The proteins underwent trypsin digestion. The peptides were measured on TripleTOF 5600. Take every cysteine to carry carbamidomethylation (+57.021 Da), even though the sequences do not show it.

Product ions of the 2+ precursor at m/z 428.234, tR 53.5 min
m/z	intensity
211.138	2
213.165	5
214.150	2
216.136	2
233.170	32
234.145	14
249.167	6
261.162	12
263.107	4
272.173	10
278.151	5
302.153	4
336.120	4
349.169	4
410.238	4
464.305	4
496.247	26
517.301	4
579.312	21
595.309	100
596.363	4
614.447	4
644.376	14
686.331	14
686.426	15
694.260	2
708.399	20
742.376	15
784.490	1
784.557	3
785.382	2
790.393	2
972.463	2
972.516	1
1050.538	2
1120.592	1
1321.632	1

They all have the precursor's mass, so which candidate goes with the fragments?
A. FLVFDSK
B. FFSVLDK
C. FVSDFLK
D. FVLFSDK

FLVFDSK, labeled A.

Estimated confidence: 99%
Interpreted peaks:
  234.15 y2
  349.17 y3
  496.25 y4
  595.31 y5
  708.40 y6
  261.16 b2
  216.14 y2-H2O